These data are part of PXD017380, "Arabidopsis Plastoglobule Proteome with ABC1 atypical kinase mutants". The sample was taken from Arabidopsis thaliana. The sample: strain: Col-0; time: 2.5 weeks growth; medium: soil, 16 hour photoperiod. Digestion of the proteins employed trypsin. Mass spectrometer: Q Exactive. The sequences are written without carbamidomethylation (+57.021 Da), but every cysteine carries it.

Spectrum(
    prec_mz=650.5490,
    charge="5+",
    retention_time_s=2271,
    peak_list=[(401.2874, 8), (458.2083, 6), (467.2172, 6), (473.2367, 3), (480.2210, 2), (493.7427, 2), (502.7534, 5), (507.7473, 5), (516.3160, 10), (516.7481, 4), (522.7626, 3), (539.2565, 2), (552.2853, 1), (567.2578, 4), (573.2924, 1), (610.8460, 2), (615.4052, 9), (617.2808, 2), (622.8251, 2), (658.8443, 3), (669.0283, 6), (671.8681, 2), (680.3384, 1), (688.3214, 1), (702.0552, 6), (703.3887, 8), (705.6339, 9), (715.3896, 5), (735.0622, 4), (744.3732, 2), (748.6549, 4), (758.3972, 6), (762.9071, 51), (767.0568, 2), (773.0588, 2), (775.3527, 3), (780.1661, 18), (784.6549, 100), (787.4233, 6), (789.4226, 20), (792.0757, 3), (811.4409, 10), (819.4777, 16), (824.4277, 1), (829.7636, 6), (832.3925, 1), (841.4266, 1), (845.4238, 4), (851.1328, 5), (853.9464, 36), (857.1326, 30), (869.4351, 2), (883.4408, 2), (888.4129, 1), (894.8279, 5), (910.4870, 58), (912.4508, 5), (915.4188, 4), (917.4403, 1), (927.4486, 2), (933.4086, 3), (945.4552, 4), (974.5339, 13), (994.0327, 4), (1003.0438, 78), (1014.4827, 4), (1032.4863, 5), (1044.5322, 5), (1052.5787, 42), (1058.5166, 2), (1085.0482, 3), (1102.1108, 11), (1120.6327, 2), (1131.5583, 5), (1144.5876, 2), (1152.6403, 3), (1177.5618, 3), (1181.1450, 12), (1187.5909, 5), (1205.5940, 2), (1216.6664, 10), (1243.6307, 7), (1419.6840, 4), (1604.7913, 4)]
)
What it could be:
* LSGGDHIHAGTVVGKLEGDRESTLGFVDLLR (99%)
Modifications: none | Backbone bonds with an ion: 19 of 30 | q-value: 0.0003 | Protein: Ribulose bisphosphate carboxylase large chain (rbcL, O03042) | Protein's organism: Arabidopsis thaliana | Precursor neutral mass: 3247.709 Da | Order taken from the database: L1-H6, G18-D19, R20-E21, S22-T23, F26-V27, L29-R31
Assignments: y3 = 401.29, b10(2+) = 473.24, y4 = 516.32, a6 = 539.26, b6 = 567.26, b12(2+) = 573.29, b13(2+) = 622.83, y18(3+) = 669.03, b7 = 680.34, y19(3+) = 702.06, y12(2+) = 703.39, b15(2+) = 715.39, b23(3+) = 773.06, y14(2+) = 789.42, y23(3+) = 811.44, y7 = 819.48, b25(3+) = 829.76, y15-17(2+) = 845.42, y15(2+) = 853.95, y24(3+) = 857.13, y25(3+) = 894.83, y16(2+) = 910.49, b10-18 = 927.45, b10 = 945.46, y17(2+) = 974.53, y18-18(2+) = 994.03, y18(2+) = 1003.04, y19(2+) = 1052.58, y20(2+) = 1102.11, y10 = 1120.63, y21(2+) = 1152.64, y22(2+) = 1181.15, y23(2+) = 1216.67